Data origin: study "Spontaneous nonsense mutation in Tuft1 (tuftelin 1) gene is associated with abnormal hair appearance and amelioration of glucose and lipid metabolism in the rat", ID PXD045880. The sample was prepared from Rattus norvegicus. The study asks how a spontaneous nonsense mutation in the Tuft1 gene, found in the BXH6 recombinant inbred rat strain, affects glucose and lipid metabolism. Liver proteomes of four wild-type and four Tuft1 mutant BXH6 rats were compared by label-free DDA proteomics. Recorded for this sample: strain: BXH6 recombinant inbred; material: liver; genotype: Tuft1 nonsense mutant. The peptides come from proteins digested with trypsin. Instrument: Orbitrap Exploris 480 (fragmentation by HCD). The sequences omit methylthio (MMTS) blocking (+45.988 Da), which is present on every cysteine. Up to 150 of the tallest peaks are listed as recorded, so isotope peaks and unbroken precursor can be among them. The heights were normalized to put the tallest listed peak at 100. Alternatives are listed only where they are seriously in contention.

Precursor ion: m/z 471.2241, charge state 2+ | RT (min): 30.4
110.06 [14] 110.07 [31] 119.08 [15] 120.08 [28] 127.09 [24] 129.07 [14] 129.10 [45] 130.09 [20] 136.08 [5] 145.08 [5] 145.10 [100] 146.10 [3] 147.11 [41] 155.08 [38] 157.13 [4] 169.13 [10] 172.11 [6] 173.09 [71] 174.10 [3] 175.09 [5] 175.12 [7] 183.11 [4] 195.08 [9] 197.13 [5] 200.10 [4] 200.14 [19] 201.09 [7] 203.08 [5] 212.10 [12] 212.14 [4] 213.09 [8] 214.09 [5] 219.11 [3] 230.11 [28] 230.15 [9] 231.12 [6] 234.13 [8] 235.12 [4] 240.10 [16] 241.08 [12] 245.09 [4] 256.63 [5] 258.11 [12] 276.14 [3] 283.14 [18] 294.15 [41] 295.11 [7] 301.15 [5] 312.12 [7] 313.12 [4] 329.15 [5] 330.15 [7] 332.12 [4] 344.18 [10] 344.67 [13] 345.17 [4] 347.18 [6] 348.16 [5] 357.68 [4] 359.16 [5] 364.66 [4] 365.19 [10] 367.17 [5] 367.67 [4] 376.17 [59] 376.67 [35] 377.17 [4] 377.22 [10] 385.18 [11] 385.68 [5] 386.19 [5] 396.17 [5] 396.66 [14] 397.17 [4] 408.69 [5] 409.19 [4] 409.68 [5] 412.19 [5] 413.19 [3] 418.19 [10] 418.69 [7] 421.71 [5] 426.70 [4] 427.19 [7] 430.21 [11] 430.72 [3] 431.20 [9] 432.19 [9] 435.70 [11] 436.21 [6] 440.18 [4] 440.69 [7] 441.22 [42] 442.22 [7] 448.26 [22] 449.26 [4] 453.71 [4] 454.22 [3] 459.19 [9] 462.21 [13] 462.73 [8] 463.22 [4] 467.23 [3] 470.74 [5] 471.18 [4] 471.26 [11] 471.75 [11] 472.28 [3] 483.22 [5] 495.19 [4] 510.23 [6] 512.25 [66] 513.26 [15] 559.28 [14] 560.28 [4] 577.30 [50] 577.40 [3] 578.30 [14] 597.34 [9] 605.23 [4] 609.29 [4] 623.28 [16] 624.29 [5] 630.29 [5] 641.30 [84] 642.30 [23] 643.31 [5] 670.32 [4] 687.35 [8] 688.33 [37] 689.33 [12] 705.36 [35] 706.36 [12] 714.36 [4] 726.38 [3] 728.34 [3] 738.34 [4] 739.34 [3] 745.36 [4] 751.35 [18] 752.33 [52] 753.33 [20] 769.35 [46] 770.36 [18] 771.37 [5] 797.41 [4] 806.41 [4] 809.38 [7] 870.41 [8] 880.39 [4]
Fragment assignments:
- 147.11: y1 +K
- 294.15: y2 +M(+15.99)
- 441.22: y3 +F
- 512.25: y4 +A
- 256.63: y4^2+
- 641.30: y5 +E
- 769.35: y6 +Q
- 385.18: y6^2+
- 870.41: y7 +T
- 435.70: y7^2+
- 173.09: b2 +AT
- 301.15: b3 +Q
- 129.10: y1-H2O
- 130.09: y1-NH3
- 230.15: y2-CH4SO
- 276.14: y2-H2O
- 377.22: y3-CH4SO
- 448.26: y4-CH4SO
- 577.30: y5-CH4SO
- 623.28: y5-H2O
- 705.36: y6-CH4SO
- 751.35: y6-H2O
- 752.33: y6-NH3
- 376.17: y6-H2O^2+
- 806.41: y7-CH4SO
- 426.70: y7-H2O^2+
- 427.19: y7-NH3^2+
- 155.08: b2-H2O
- 283.14: b3-H2O
- 412.19: b4-H2O
- 483.22: b5-H2O
- 630.29: b6-H2O
- 145.10: a2
- 462.21: prec-H2O^2+
- 201.09: internal EA
- 212.10: internal TQ-H2O
- 219.11: internal AF
- 230.11: internal TQ
- 240.10: internal QE-H2O
- 258.11: internal QE
- 295.11: internal FM(+15.99)
- 329.15: internal QEA
- 359.16: internal TQE
- 120.08: imm F
- 146.10: a2 iso1
- 174.10: b2 iso1
- 231.12: internal TQ iso1
- 376.67: y6-H2O^2+ iso1
- 385.68: y6^2+ iso1
- 413.19: b4-H2O iso1
- 436.21: y7^2+ iso1
- 442.22: y3 iso1
- 449.26: y4-CH4SO iso1
- 513.26: y4 iso1
- 578.30: y5-CH4SO iso1
- 642.30: y5 iso1
- 643.31: y5 iso2
- 706.36: y6-CH4SO iso1
- 753.33: y6-NH3 iso1
- 770.36: y6 iso1
- 771.37: y6 iso2
Candidates:
#1 ATQEAFM(+15.99)K (99%)
PTMs: oxidation on M7
Formula: C40H64N10O14S
Calculated mass: 940.4324 Da
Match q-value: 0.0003
Protein match: Fructose-bisphosphate aldolase B (Aldob, P00884)
Residues: 323-330
Stretches of unproven order: none